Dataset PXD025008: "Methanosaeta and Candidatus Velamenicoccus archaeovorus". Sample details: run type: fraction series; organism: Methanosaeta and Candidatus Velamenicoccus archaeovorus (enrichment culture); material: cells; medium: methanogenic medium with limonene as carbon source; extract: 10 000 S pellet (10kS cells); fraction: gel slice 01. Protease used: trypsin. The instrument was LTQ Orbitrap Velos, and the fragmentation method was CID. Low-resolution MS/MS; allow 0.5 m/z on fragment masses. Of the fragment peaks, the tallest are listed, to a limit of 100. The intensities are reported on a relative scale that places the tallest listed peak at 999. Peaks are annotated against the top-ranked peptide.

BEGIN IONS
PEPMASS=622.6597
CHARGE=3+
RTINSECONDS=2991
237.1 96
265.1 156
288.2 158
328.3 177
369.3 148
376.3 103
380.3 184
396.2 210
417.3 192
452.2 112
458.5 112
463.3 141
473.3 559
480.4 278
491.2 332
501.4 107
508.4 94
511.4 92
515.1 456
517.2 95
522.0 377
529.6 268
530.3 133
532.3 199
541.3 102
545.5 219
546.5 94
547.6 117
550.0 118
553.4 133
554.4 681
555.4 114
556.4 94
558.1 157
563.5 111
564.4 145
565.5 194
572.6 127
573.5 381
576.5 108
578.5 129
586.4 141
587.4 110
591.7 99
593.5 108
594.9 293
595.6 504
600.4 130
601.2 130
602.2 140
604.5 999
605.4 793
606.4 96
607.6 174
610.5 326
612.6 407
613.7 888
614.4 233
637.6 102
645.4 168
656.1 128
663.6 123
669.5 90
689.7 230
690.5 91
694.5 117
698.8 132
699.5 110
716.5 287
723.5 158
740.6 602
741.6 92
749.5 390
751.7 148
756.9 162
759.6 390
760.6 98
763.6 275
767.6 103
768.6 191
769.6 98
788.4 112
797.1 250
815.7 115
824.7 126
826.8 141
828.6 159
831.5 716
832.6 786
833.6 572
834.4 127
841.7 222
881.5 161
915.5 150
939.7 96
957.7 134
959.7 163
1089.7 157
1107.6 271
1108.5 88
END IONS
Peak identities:
554.4 → y11++
612.6 → b7
749.5 → y15++
759.6 → b8
522.0 → b11++
1107.6 → y11
841.7 → y17++
881.5 → y9
723.5 → y7
369.3 → b4
751.7 → b16++
553.4 → y5
572.6 → b12++
824.7 → y8
663.6 → y13++
541.3 → b6
760.6 → b8 isotope
1108.5 → y11 isotope
Proposed peptides: {"IAAITAAM[+15.9949]PEGTGLTSFAK": "firm"}
Modifications: oxidation on M8
Chemical formula: C82H136N20O27S
Monoisotopic mass: 1864.9605 Da
Precursor error: -1.7 ppm
Cleavages seen: 10 of 18
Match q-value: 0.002
Observed mass: 1864.957 Da